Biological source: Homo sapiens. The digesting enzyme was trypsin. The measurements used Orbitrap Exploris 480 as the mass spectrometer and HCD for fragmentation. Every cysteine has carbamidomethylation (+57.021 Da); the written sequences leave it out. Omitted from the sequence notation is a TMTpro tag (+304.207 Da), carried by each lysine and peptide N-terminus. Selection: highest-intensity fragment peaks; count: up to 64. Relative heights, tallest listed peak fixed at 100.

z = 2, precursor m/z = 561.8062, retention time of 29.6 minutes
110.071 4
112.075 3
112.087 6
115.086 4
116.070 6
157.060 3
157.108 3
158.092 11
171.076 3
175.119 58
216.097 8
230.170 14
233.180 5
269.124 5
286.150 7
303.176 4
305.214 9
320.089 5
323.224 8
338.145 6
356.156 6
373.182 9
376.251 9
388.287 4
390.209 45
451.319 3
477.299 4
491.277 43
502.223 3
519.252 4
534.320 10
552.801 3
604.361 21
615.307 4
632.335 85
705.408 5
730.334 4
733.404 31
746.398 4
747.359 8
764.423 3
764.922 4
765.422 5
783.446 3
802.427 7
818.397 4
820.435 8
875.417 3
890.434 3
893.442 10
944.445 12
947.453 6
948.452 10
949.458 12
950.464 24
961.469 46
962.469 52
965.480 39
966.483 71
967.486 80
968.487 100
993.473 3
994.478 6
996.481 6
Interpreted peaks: R-NH3 immonium = 112.087; y1-H2O = 157.108; y1-NH3 = 158.092; y1 = 175.119; y2-NH3 = 286.150; y2 = 303.176; cleaved tag = 305.214; y3-NH3 = 373.182; b1 = 376.251; y3 = 390.209; b2 = 491.277; y4-NH3 = 502.223; y4 = 519.252; precursor-H2O^2 = 552.801; b3 = 604.361; y5-NH3 = 615.307; y5 = 632.335; a4 = 705.408; y6-NH3 = 730.334; b4 = 733.404; y6 = 747.359; b5-H2O = 802.427; b5 = 820.435
Peptide matches: {"ADLESQR": "99%"}
Chemical formula: C40[13C]7H80N12[15N]2O17 | Matched intensity: 39% | Cleavages seen: 6 of 6 | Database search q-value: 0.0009 | Protein match: Ras-related protein R-Ras (RRAS, P10301) | Position in protein: 144-150 | Measured neutral mass: 1121.598 Da | Order not shown by the fragments: none